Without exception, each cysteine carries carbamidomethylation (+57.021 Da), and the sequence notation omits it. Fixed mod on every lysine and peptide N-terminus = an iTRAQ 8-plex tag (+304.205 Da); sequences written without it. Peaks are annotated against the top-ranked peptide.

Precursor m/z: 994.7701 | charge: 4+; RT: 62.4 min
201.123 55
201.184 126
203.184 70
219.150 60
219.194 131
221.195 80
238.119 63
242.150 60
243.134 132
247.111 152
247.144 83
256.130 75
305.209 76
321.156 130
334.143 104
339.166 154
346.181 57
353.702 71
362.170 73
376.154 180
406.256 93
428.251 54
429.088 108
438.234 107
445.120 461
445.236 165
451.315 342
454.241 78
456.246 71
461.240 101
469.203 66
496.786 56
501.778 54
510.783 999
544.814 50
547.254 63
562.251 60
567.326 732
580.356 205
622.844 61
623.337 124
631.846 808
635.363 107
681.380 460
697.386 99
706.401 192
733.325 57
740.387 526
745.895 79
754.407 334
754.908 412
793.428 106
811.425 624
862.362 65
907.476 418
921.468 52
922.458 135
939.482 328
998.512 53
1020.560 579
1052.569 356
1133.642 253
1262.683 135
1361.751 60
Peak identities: 451.315 = y1 +K | 580.356 = y2 +E | 740.387 = y3 +C | 811.425 = y4 +A | 939.482 = y5 +Q | 1052.569 = y6 +L | 754.407 = y11(2+) | 406.256 = b1 +T | 635.363 = b4 +GTA | 706.401 = b5 +A | 793.428 = b6 +S | 907.476 = b7 +N | 1020.560 = b8 +L | 1133.642 = b9 +I | 1262.683 = b10 +E | 1361.751 = b11 +V | 921.468 = y5-H2O | 922.458 = y5-NH3 | 461.240 = y5-H2O(2+) | 745.895 = y11-NH3(2+) | 201.123 = internal-TV | 219.150 = internal-VF-CO | 238.119 = internal-PGT-H2O | 242.150 = internal-LQ | 243.134 = internal-IE | 247.111 = internal-VM[+15.9949] | 247.144 = internal-VF | 256.130 = internal-PGT | 334.143 = internal-SVM[+15.9949] | 346.181 = internal-VM[+15.9949]V | 362.170 = internal-FVD | 376.154 = internal-M[+15.9949]VE | 428.251 = internal-SNLI | 456.246 = internal-PGTTV | 305.209 = whole tag | 754.908 = y11(2+) iso1
Putative peptide: TGTAASNLIEVFVDGQSVM[+15.9949]VEPGTTVLQACEK - 65%; alternatively TGTAASNLIEVFVDGQSVMVEP[+15.9949]GTTVLQACEK - 30%
Protein: NADH-ubiquinone oxidoreductase 75 kDa subunit, mitochondrial (Ndufs1, Q66HF1); Position in protein: 24-55

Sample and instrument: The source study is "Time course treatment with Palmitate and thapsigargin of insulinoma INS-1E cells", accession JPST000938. Sample species: Rattus rattus. Digestion enzyme: trypsin. The fragmentation method was HCD, and the measurements were made on LTQ Orbitrap Velos.